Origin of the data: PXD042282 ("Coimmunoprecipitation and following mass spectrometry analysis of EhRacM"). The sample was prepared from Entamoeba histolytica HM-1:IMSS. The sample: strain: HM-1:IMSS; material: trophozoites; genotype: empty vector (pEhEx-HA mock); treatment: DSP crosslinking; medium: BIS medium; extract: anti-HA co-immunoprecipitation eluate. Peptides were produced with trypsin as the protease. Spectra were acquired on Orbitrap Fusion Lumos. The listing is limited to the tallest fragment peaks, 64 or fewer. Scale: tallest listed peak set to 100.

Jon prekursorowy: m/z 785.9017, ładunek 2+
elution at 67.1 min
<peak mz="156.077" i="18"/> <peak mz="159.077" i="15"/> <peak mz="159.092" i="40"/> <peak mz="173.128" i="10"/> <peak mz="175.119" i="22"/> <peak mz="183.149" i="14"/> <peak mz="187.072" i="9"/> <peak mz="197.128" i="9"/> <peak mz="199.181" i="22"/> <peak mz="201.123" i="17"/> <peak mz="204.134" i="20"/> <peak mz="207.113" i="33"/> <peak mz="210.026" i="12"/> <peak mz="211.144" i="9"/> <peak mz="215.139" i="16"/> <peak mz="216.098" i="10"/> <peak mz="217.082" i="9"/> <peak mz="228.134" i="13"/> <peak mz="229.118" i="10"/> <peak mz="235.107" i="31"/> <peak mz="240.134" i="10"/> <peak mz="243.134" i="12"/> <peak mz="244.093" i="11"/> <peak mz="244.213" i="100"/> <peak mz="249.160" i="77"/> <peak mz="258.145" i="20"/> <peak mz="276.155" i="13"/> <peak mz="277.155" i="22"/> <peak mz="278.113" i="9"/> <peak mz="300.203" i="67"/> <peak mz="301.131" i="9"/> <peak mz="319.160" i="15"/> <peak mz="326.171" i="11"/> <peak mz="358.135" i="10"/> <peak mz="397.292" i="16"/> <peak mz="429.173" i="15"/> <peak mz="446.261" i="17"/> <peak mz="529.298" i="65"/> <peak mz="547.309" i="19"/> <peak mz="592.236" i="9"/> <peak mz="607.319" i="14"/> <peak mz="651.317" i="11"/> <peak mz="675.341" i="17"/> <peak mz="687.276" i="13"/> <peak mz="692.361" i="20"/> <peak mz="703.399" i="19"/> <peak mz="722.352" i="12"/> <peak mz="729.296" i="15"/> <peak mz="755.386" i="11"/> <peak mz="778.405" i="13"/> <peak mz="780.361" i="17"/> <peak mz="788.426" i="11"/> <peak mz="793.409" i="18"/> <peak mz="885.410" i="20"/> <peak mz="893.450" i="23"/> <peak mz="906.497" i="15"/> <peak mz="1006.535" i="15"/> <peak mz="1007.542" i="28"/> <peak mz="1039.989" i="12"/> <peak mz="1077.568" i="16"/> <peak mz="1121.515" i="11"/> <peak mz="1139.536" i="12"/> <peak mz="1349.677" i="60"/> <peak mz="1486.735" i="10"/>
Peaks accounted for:
204.134	y2
319.160	y3
529.298	y5
692.361	y6
793.409	y7
906.497	y8
1007.542	y9
235.107	b2
778.405	b7
675.341	y6-NH3
207.113	a2
326.171	internal PIN(+0.98)
Rank 1: YATDLTLTYPIN(+0.98)GK (98%)
Modifications: deamidation on N12
Chemical formula: C72H111N15O24
Precursor error: -2.4 ppm
Intensity explained: 22%
Cleavages seen: 8 of 13
Protein's organism: Entamoeba histolytica
Residues whose order the peaks leave open: Y1-A2, T3-L5, P10-I11, G13-K14